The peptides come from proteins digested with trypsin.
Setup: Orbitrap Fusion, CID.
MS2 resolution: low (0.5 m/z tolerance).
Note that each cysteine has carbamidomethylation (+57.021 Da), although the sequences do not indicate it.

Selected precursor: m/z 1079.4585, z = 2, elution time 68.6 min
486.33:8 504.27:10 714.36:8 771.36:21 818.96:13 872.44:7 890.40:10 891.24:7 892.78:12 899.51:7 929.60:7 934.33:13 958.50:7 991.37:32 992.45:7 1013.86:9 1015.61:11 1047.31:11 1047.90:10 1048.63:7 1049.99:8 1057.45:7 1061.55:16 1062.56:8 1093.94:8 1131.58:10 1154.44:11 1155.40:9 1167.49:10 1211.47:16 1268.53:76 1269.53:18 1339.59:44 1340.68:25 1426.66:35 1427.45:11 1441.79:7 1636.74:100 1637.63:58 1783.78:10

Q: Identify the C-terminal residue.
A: Arginine, R.

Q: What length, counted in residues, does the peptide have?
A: A total of 20 residues.

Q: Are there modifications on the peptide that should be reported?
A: Yes. Mods: oxidation on M5 and oxidation on M16.

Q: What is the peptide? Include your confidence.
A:
- TTTAM[+15.9949]PLSAGGYGYGM[+15.9949]DNYR (prob. 0.99)

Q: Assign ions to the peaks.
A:
| m/z | ion |
|---|---|
| 771.36 | y6 |
| 934.33 | y7 |
| 991.37 | y8 |
| 1154.44 | y9 |
| 1211.47 | y10 |
| 1268.53 | y11 |
| 1339.59 | y12 |
| 1636.74 | y15 |
| 818.96 | y15++ |
| 1783.78 | y16 |
| 892.78 | y16++ |
| 890.40 | b9 |
| 1167.49 | b12 |
| 504.27 | b5-H2O |
| 872.44 | b9-H2O |
| 929.60 | b10-H2O |
| 1426.66 | y13 or b15-H2O |
| 891.24 | b9 M+1 |
| 992.45 | y8 M+1 |
| 1155.40 | y9 M+1 |
| 1269.53 | y11 M+1 |
| 1340.68 | y12 M+1 |
| 1637.63 | y15 M+1 |

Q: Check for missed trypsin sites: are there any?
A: Missed sites: 0.

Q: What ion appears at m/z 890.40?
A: m/z 890.40 is due to b9, that is, the first 9 residues (TTTAMPLSA), charge 1+.

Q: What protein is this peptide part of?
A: Uncharacterized protein (AB1Y20_014688, A0AB34IBK7), residues 201 to 220.

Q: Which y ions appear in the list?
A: y6, y7, y8, y9, y10, y11, y12, y15 and y16.